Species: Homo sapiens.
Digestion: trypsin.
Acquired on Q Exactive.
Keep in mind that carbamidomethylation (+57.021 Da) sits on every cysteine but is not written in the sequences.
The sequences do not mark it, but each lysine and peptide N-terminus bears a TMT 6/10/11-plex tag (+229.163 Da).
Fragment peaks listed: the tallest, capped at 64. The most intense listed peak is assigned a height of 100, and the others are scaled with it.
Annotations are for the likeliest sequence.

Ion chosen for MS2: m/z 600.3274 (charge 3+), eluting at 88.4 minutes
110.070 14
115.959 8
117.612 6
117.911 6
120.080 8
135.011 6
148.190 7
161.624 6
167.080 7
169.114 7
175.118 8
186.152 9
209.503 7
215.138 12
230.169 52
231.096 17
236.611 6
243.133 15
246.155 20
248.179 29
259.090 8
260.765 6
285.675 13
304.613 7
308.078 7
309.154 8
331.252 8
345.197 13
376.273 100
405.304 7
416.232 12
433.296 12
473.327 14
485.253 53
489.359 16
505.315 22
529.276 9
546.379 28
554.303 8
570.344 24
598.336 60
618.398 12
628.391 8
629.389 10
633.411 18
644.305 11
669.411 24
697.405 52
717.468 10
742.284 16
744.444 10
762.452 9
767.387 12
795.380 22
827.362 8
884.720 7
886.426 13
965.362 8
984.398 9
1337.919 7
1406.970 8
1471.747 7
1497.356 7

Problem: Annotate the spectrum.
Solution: 376.27 y1+ +K, 489.36 y2+ +L, 546.38 y3+ +G, 633.41 y4+ +S, 762.45 y5+ +E, 345.20 b1+ +D, 416.23 b2+ +A, 795.38 b5+ +S[Phospho]LV, 744.44 y5-H2O+, 485.25 b3-H3PO4+, 598.34 b4-H3PO4+, 697.41 b5-H3PO4+, 767.39 a5+, 215.14 int. LE-CO, 231.10 int. EE-CO, 243.13 int. LE, 259.09 int. EE, 230.17 cleaved tag

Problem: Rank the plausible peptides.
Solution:
1. DAS[Phospho]LVLEESGLK, probability 0.99

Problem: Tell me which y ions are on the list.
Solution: y1, y2, y3, y4 and y5.

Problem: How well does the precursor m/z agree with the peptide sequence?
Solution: theoretical_mz=600.3250; error=+4.0 ppm.

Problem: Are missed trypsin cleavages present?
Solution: No missed sites.

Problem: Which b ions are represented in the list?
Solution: b1, b2 and b5.